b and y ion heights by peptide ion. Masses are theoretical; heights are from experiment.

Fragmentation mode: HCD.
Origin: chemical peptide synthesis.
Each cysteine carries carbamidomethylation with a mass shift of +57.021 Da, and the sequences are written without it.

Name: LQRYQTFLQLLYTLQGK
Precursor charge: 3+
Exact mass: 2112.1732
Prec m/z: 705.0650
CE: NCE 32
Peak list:
147.113 [25] <y1>
204.134 [9] <y2>
242.150 [39] <b2>
332.193 [32] <y3>
445.277 [22] <y4>
469.248 [17] <b7^2>
525.790 [8] <b8^2>
546.325 [47] <y5>
589.819 [35] <b9^2>
646.362 [27] <b10^2>
689.373 [10] <b5>
709.388 [100] <y6>
790.421 [23] <b6>
822.472 [76] <y7>
935.556 [41] <y8>
937.489 [68] <b7>
1050.573 [42] <b8>
1063.615 [28] <y9>
1178.632 [27] <b9>
$$$$

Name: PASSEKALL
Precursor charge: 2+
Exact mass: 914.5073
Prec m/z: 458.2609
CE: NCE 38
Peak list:
132.102 [22] <y1>
169.097 [100] <b2>
245.186 [23] <y2>
256.129 [33] <b3>
300.653 [3] <b6^2>
336.172 [17] <b7^2>
343.161 [12] <b4>
392.714 [3] <b8^2>
444.318 [28] <y4>
472.204 [29] <b5>
573.361 [6] <y5>
600.299 [22] <b6>
660.393 [10] <y6>
671.336 [27] <b7>
747.425 [10] <y7>
784.420 [3] <b8>
818.462 [12] <y8>
$$$$

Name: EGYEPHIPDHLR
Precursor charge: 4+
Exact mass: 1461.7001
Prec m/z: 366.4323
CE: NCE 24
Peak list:
175.119 [15] <y1>
213.135 [27] <y3^2>
288.203 [21] <y2>
296.500 [29] <y7^3>
319.174 [42] <y5^2>
328.851 [100] <y8^3>
371.865 [5] <y9^3>
375.716 [18] <y6^2>
425.262 [22] <y3>
426.219 [7] <y10^3>
444.246 [25] <y7^2>
492.772 [63] <y8^2>
540.289 [7] <y4>
637.342 [86] <y5>
750.426 [5] <y6>
$$$$

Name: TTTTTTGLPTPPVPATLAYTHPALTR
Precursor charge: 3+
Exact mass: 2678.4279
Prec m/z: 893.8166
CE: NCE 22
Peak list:
175.119 [1] <y1>
203.103 [1] <b2>
276.167 [1] <y2>
304.150 [1] <b3>
347.703 [1] <y6^2>
389.251 [1] <y3>
398.227 [1] <y7^2>
405.198 [2] <b4>
479.759 [1] <y8^2>
506.246 [2] <b5>
515.277 [1] <y9^2>
571.819 [1] <y10^2>
607.293 [2] <b6>
664.315 [4] <b7>
694.399 [1] <y6>
706.388 [3] <y13^2>
777.399 [17] <b8>
795.447 [1] <y7>
804.449 [1] <y15^2>
852.975 [39] <y16^2>
874.452 [1] <b9>
903.499 [3] <y17^2>
952.025 [100] <y18^2>
958.510 [1] <y8>
975.499 [1] <b10>
1008.568 [5] <y19^2>
1029.548 [1] <y9>
1037.078 [9] <y20^2>
1087.602 [5] <y21^2>
1138.126 [1] <y22^2>
1142.632 [1] <y10>
1188.650 [1] <y23^2>
1239.174 [1] <y24^2>
1243.679 [1] <y11>
1268.673 [1] <b13>
1411.769 [2] <y13>
1607.890 [1] <y15>
1704.943 [1] <y16>
$$$$

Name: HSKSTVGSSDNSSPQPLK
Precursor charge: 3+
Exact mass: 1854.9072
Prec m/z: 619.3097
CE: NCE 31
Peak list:
147.113 [24] <y1>
225.098 [14] <b2>
260.197 [7] <y2>
271.140 [1] <b5^2>
291.684 [7] <y5^2>
320.674 [6] <b6^2>
353.193 [4] <b3>
357.250 [100] <y3>
392.701 [5] <b8^2>
436.217 [4] <b9^2>
440.225 [3] <b4>
485.308 [3] <y4>
493.731 [34] <b10^2>
536.767 [4] <y10^2>
541.273 [4] <b5>
550.752 [17] <b11^2>
580.283 [6] <y11^2>
582.361 [66] <y5>
594.268 [11] <b12^2>
608.794 [1] <y12^2>
637.784 [10] <b13^2>
640.341 [15] <b6>
669.393 [45] <y6>
686.310 [4] <b14^2>
697.363 [10] <b7>
750.340 [19] <b15^2>
756.425 [45] <y7>
784.395 [10] <b8>
816.415 [2] <y16^2>
855.408 [3] <b17^2>
859.931 [6] <y17^2>
870.468 [30] <y8>
985.495 [26] <y9>
1072.527 [18] <y10>
1100.497 [1] <b11>
1159.559 [7] <y11>
1216.580 [17] <y12>
1274.561 [3] <b13>
$$$$

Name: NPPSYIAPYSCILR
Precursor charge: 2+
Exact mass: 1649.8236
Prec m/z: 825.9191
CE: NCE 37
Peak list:
175.119 [20] <y1>
212.103 [9] <b2>
288.203 [5] <y2>
309.156 [8] <b3>
396.188 [2] <b4>
401.287 [3] <y3>
454.737 [3] <y7^2>
490.255 [1] <y8^2>
559.251 [1] <b5>
561.318 [3] <y4>
648.350 [8] <y5>
672.335 [2] <b6>
743.372 [1] <b7>
768.898 [12] <y13^2>
811.413 [5] <y6>
908.466 [100] <y7>
979.503 [86] <y8>
1003.488 [1] <b9>
1092.587 [43] <y9>
1255.650 [17] <y10>
1342.682 [23] <y11>
1439.735 [58] <y12>
$$$$

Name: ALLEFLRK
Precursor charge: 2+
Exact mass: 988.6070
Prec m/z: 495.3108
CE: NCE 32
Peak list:
147.113 [5] <y1>
185.128 [55] <b2>
282.187 [2] <y4^2>
298.213 [9] <b3>
303.214 [4] <y2>
346.708 [4] <y5^2>
403.250 [50] <y6^2>
416.298 [9] <y3>
427.255 [2] <b4>
459.792 [19] <y7^2>
563.366 [51] <y4>
574.324 [1] <b5>
687.408 [1] <b6>
692.409 [87] <y5>
805.493 [100] <y6>
843.509 [2] <b7>
918.577 [2] <y7>
$$$$

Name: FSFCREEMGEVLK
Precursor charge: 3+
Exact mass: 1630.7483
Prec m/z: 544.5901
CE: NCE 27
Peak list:
147.113 [19] <y1>
235.108 [21] <b2>
260.197 [12] <y2>
625.797 [22] <y10^2>
676.370 [11] <y6>
699.331 [100] <y11^2>
742.847 [93] <y12^2>
934.455 [4] <y8>
$$$$

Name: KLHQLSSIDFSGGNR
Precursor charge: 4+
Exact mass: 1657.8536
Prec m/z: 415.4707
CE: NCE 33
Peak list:
127.087 [1] <b3^3>
173.595 [2] <y3^2>
175.119 [40] <y1>
190.126 [1] <b3^2>
202.106 [3] <y4^2>
242.186 [7] <b2>
245.622 [7] <y5^2>
254.156 [3] <b4^2>
289.162 [7] <y2>
303.184 [2] <b8^3>
310.698 [3] <b5^2>
346.183 [21] <y3>
354.214 [6] <b6^2>
397.730 [19] <b7^2>
403.205 [100] <y4>
454.272 [9] <b8^2>
490.237 [53] <y5>
507.304 [4] <b4>
511.785 [33] <b9^2>
620.388 [5] <b5>
637.305 [6] <y6>
707.420 [4] <b6>
794.452 [10] <b7>
1022.563 [7] <b9>
$$$$